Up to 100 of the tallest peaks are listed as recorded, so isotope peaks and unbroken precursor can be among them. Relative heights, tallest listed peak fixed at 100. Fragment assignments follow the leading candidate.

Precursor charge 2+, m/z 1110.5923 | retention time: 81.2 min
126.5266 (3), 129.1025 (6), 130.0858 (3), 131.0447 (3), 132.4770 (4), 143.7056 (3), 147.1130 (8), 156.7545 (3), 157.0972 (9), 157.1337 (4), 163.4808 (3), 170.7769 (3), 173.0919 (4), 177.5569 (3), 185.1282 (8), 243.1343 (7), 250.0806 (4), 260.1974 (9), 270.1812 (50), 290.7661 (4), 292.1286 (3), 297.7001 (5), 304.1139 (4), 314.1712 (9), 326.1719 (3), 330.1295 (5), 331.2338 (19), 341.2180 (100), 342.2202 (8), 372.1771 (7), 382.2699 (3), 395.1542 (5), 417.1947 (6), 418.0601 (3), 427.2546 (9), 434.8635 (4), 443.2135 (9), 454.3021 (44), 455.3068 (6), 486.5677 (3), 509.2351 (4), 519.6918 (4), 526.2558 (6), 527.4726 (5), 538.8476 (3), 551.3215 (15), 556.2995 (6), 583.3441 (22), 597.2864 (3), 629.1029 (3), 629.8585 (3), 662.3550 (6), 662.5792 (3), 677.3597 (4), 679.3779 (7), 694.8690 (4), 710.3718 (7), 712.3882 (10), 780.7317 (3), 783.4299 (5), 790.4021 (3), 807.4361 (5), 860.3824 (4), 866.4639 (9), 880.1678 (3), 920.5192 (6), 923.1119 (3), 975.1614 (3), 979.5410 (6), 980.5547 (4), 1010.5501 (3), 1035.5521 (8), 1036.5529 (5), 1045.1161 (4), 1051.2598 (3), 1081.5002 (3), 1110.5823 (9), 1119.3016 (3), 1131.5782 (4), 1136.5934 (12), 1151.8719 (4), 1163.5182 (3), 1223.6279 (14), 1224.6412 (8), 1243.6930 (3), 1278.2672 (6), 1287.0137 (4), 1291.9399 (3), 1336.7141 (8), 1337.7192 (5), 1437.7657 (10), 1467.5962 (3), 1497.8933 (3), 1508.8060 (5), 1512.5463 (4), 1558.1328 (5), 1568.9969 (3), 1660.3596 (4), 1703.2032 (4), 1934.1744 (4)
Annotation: 341.2180: b3+, 270.1812: b2+, 454.3021: b4+, 583.3441: b5+, 331.2338: y3+, 551.3215: y5+, 1223.6279: y11+, 1136.5934: y10+, 712.3882: b6+, 1437.7657: y13+, 314.1712: internal-ALE, 866.4639: b8-H2O+, 443.2135: internal-ALEE, 427.2546: internal-LALE, 157.0972: b1+, 260.1974: y2+, 1336.7141: y12+, 147.1130: y1+, 1035.5521: y9+, 185.1282: internal-LA, 1224.6412: y11+ 13C, 342.2202: b3+ 13C, 710.3718: y13-H2O++, 243.1343: internal-LE, 679.3779: y6+, 372.1771: internal-LEE, 979.5410: b9-H2O+, 455.3068: b4+ 13C, 129.1025: a1+, 920.5192: y8+, 662.3550: y6-NH3+, 783.4299: b7+, 1337.7192: y12+ 13C, 1508.8060: y14+, 330.1295: internal-EEA, 807.4361: y7+, 1036.5529: y9+ 13C, 157.1337: internal-LA-CO, 304.1139: internal-STD, 173.0919: internal-AT, 130.0858: y1-NH3+, 292.1286: internal-GYA, 790.4021: y7-NH3+
Suggested sequence: [Carbamyl]-LLALEEATLSTDLQQGYALK 0.99
Formula: C98H162N24O34
Calculated monoisotopic mass: 2219.1685 Da
Precursor mass error: +0.7 ppm
Intensity explained: 70%
Cleavages seen: 18 of 19
Protein's organism: Homo sapiens

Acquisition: The sample was sourced from Homo sapiens. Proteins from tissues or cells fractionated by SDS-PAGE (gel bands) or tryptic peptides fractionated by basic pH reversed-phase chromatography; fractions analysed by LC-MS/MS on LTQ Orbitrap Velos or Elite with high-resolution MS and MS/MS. Conditions of this sample: clinical group: histologically normal; time: adult; material: CD4+ T cells; extract: basic reversed-phase peptide fractionation; method: basic reversed-phase fractionation, LTQ Orbitrap Elite; fraction: 19. The peptides result from digestion with trypsin. Note that fragmentation was by HCD.